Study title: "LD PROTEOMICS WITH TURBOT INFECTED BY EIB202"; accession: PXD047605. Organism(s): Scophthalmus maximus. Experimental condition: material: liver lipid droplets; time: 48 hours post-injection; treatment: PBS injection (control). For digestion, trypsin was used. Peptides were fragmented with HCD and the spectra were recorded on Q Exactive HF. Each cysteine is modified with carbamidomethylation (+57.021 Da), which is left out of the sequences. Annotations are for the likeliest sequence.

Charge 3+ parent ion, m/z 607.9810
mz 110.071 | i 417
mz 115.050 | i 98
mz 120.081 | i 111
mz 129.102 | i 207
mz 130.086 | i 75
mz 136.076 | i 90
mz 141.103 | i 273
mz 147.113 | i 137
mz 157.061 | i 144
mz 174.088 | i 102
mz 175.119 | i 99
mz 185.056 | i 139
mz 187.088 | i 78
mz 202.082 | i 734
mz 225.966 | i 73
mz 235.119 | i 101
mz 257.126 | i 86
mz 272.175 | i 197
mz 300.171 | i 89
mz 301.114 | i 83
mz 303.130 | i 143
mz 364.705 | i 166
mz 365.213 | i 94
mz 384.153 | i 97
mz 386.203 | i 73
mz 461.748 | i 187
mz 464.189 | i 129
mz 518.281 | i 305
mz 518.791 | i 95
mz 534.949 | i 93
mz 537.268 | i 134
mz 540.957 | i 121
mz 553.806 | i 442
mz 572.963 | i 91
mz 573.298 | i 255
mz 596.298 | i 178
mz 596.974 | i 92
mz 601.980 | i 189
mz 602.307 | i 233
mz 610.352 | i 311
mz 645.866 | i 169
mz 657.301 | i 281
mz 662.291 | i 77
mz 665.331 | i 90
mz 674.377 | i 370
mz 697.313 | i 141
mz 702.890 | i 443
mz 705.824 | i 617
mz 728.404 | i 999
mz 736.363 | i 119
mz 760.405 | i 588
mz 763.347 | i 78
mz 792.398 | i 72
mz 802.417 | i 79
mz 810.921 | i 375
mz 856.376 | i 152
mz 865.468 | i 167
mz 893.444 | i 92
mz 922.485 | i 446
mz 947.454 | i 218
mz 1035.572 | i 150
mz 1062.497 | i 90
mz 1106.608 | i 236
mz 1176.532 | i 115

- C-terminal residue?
  Arginine, R.

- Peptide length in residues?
  The peptide has 20 residues.

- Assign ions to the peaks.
  175.119 [y1 +R]; 728.404 [y8]; 364.705 [y8++]; 865.468 [y9 +H]; 922.485 [y10 +G]; 461.748 [y10++]; 1035.572 [y11 +I]; 518.281 [y11++]; 1106.608 [y12 +A]; 553.806 [y12++]; 610.352 [y13++ +I]; 645.866 [y14++ +A]; 674.377 [y15++ +G]; 702.890 [y16++ +G]; 760.405 [y17++ +N(+0.98)]; 810.921 [y18++ +T]; 540.957 [y18+++]; 202.082 [b2 +SN]; 303.130 [b3 +T]; 596.298 [b13++]; 802.417 [y18-NH3++]; 185.056 [b2-NH3]; 174.088 [a2]; 601.980 [parent-H2O+++]; 602.307 [parent-NH3+++]; 115.050 [internal-GG]; 235.119 [internal-HP]; 301.114 [internal-N(+0.98)GGA]; 110.071 [Imm-H]

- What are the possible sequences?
  1) SNTN(+0.98)GGAIAIGHPLGASGAR - very high